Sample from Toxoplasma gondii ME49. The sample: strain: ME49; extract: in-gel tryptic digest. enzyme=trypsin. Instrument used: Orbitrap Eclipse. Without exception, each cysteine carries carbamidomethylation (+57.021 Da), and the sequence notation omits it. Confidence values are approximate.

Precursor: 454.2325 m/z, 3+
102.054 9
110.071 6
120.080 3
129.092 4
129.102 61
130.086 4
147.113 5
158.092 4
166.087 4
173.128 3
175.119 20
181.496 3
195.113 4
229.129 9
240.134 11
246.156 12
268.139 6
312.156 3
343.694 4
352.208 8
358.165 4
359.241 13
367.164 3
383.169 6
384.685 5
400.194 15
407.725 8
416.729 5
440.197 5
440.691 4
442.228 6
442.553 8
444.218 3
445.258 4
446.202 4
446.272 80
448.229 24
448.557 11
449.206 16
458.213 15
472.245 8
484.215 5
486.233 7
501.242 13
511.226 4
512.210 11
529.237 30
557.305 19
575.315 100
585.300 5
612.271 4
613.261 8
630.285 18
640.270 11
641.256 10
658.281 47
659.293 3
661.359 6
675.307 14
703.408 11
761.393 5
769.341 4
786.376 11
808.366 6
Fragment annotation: 175.119 y1 | 246.156 y2 | 359.241 y3 | 446.272 y4 | 575.315 y5 | 703.408 y6 | 352.208 y6(2+) | 416.729 y7(2+) | 400.194 b3 | 529.237 b4 | 658.281 b5 | 786.376 b6 | 458.213 b7(2+) | 158.092 y1-NH3 | 229.129 y2-NH3 | 557.305 y5-H2O | 343.694 y6-NH3(2+) | 407.725 y7-H2O(2+) | 472.245 y8-H2O(2+) | 268.139 b2-NH3 | 383.169 b3-NH3 | 511.226 b4-H2O | 512.210 b4-NH3 | 640.270 b5-H2O | 641.256 b5-NH3 | 769.341 b6-NH3 | 384.685 b6-H2O(2+) | 449.206 b7-H2O(2+) | 501.242 a4 | 630.285 a5 | 448.229 precursor-H2O(3+) | 448.557 precursor-NH3(3+) | 102.054 immonium E
Putative peptide: QRDEEKESLAR (secure)
Precursor error: +1.0 ppm; Intensity explained: 72%; Taxon: Toxoplasma gondii; Residues the ladder does not order: Q1-D3